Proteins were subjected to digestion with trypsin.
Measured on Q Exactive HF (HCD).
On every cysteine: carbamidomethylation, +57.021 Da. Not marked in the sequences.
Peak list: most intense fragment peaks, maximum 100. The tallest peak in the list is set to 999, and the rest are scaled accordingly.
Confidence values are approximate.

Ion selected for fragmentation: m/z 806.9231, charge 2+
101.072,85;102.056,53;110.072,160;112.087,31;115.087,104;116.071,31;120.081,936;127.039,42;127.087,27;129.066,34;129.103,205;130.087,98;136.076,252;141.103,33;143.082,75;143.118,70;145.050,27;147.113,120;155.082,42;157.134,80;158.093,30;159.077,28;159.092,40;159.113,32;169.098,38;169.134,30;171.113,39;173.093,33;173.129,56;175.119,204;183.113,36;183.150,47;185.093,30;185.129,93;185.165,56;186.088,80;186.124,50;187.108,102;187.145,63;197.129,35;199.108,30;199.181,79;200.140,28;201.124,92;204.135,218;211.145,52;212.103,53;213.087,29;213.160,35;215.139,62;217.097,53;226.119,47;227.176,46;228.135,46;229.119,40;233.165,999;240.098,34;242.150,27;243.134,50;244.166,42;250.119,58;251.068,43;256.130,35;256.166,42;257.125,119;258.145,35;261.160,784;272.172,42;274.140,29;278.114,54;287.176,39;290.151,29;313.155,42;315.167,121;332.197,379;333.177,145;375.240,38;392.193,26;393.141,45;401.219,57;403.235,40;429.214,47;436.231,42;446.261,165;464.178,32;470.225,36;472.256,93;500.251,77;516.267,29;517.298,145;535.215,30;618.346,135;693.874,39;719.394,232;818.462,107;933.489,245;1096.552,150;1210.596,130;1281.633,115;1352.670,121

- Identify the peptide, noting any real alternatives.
  * FLAANYDVTTALEGK 0.99

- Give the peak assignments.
  * 102.056 = immonium E
* 115.087 = internal AA-CO
* 120.081 = immonium F
* 129.103 = y1-H2O
* 130.087 = y1-NH3
* 136.076 = immonium Y
* 143.082 = internal AA
* 147.113 = y1
* 155.082 = internal TA-H2O
* 157.134 = internal LA-CO
* 158.093 = internal AN-CO
* 173.093 = internal TA
* 173.129 = internal VT-CO
* 183.113 = internal VT-H2O
* 185.129 = internal LA
* 186.088 = internal AN
* 186.124 = y2-H2O
* 187.108 = y2-NH3
* 201.124 = internal VT
* 204.135 = y2
* 215.139 = internal LE-CO
* 233.165 = a2
* 243.134 = internal LE
* 250.119 = internal NY-CO
* 256.130 = internal TTA-H2O
* 256.166 = internal LAA
* 257.125 = internal AAN
* 261.160 = b2
* 274.140 = internal TTA
* 278.114 = internal NY
* 315.167 = y3-H2O
* 332.197 = b3
* 333.177 = y3
* 375.240 = a4
* 393.141 = internal NYD
* 401.219 = y8-NH3++
* 403.235 = b4
* 446.261 = y4
* 464.178 = internal ANYD
* 500.251 = b5-NH3
* 517.298 = y5
* 618.346 = y6
* 719.394 = y7
* 818.462 = y8
* 933.489 = y9
* 1210.596 = y11
* 1281.633 = y12
* 1352.670 = y13

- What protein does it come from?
  Starch synthase, chloroplastic/amyloplastic (GbssI, Q9FUU6, Triticum aestivum), residues 362 to 376; it is shared, with other genes numbering 3.

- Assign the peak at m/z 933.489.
  For m/z 933.489, the assignment is y9: the last 9 residues (DVTTALEGK), charge 1+.